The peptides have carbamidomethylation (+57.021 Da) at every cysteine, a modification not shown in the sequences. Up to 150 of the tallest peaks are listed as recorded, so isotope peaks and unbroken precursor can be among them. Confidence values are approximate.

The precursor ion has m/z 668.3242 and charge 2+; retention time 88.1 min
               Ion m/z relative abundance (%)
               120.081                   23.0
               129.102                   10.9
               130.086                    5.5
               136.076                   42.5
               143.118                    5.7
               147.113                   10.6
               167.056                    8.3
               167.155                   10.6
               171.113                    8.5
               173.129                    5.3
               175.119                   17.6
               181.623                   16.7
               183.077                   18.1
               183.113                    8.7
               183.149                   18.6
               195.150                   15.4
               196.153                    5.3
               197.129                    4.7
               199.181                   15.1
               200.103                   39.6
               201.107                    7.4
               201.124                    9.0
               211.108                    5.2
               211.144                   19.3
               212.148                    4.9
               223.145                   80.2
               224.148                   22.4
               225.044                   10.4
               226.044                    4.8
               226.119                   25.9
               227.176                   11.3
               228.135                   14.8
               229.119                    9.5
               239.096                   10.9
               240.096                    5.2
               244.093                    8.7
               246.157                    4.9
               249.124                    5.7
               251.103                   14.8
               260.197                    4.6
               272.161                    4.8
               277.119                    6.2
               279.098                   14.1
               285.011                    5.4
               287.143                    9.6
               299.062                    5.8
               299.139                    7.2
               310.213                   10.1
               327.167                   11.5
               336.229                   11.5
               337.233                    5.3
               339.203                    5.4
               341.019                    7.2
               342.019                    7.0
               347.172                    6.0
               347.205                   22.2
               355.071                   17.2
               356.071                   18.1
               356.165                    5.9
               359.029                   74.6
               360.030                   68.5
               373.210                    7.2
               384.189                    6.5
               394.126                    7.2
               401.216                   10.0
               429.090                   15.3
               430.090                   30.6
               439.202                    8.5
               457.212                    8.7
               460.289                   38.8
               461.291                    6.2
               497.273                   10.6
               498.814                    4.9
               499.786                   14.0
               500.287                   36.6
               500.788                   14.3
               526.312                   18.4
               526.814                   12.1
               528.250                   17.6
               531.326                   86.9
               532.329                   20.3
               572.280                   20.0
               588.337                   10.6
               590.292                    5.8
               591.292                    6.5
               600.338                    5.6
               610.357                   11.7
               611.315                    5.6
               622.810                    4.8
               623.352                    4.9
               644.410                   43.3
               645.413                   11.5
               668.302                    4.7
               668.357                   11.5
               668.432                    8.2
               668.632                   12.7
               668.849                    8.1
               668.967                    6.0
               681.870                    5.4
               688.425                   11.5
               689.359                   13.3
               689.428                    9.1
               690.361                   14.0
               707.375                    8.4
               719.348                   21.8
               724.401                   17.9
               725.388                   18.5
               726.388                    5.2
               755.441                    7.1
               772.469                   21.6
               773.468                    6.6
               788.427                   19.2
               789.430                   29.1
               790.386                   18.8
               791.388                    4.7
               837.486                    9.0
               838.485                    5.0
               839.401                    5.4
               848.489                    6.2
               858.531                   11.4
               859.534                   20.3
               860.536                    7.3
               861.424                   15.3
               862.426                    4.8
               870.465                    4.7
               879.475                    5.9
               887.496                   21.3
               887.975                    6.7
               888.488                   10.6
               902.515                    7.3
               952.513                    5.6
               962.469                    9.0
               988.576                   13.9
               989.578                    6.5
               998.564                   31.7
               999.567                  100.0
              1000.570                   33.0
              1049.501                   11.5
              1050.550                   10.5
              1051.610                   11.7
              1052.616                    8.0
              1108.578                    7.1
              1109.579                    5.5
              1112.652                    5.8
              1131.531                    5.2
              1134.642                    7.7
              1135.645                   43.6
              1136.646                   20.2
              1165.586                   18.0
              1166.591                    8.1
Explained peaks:
120.081	imm. F
175.119	y1
287.143	b2
356.165	b3-H2O
384.189	y3-NH3
401.216	y3
457.212	b4-H2O
528.250	b5-H2O
572.280	y5
719.348	y6
790.386	y7
791.388	y7 isotope
861.424	y8
862.426	y8 isotope
962.469	y9
1049.501	y10
Putative IDs:
* [+42.0106]-MLSTAAFGNPER [highly likely]
Molecular formula: C57H90N16O19S
Precursor error: +3.7 ppm
Matched intensity: 9%
Cleavages seen: 8 of 11
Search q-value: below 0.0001
From protein: Proteasome subunit beta (Psmb1, A0A8C2LRC0)
Location: 1-12
Taxon: Cricetulus griseus
Apparently also in the isolation window: LNPQTGLIDYDQLALTAR (3+, m/z 668.03): b2 228.135, y2 246.157, y3 347.205, y4 460.289, y5 531.326, b6 611.315, y6 644.410, b7 724.401, y7 772.469, b8 837.486, y8 887.496, b9 952.513, y10 1165.586

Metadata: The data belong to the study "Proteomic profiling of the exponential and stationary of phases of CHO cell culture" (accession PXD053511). Source species: Cricetulus griseus. The sample: strain: CHO-K1GS (non-antibody producing); material: cell pellet; medium: CD FortiCHO with 4 mM L-glutamine; treatment: cycloheximide before harvest; dose: 100 µg/ml for 5 min; time: 96 h (exponential phase). Proteins were cut into peptides with trypsin. Instrument: Orbitrap Eclipse (fragmentation by HCD).